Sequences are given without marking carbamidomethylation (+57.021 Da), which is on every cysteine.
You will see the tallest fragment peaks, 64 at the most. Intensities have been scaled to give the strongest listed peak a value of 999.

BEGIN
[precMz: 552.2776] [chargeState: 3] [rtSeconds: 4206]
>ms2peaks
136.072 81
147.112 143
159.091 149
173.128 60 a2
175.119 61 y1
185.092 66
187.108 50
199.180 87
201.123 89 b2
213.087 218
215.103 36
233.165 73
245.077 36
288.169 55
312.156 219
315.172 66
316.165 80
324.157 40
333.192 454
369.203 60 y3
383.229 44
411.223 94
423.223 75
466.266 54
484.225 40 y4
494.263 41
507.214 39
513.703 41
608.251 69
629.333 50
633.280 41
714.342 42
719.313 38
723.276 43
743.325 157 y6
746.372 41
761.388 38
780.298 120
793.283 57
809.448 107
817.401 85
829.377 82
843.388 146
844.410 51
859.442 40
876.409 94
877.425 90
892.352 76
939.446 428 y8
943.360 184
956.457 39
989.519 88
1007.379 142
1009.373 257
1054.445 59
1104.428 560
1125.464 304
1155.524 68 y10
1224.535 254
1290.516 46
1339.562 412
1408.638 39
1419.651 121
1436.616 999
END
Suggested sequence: ISVSLTDPVCVDGHR (highly likely)
PTMs: only the fixed ones
Chemical formula: C69H115N21O24S
Precursor error: -2.1 ppm
Intensity explained: 12%
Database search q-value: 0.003
Precursor neutral mass: 1653.811 Da

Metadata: Sample conditions: organism: Cuerna striata; material: spermatostyles (pooled from several males); extract: SDS-PAGE gel slice, in-gel tryptic digest; fraction: gel slice 2. The digestion used trypsin. What were the spectra measured on? Orbitrap Fusion Lumos.